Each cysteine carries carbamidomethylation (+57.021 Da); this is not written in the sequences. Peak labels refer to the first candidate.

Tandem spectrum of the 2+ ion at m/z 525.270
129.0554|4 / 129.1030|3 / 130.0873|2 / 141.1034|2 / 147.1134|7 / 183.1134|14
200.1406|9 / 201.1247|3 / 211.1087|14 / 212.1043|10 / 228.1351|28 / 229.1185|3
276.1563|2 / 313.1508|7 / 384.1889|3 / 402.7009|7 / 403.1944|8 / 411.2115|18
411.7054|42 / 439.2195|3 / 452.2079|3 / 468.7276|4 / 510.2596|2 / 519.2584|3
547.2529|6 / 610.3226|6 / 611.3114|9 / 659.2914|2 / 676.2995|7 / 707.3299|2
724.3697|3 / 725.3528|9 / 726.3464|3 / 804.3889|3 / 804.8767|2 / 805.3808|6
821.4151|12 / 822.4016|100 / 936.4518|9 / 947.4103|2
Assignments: y1 at 147.1134; y2 at 276.1563; y3 at 439.2195; y4 at 510.2596; y6 at 725.3528; y7 at 822.4016; y7^2 at 411.7054; y8 at 936.4518; y8^2 at 468.7276; b2 at 228.1351; b6 at 611.3114; y1-H2O at 129.1030; y1-NH3 at 130.0873; y6-H2O at 707.3299; y7-H2O at 804.3889; y7-NH3 at 805.3808; y7-H2O^2 at 402.7009; y7-NH3^2 at 403.1944; b2-NH3 at 211.1087; a2 at 200.1406; internal NP at 212.1043; internal PNT at 313.1508; internal PNTA at 384.1889; internal PNTAY at 547.2529; internal PNTAYQ(deam) at 676.2995
Sequences that fit:
  INPNTAYQ(deam)K 0.99
Modified residues: deamidation on Q8
Formula: C46H72N12O16
Calculated mass: 1048.5189 Da
Intensity explained: 79%
Neutral mass: 1048.525 Da

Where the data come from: The sample was taken from Homo sapiens. The sample was digested using trypsin. Spectra were acquired by HCD fragmentation.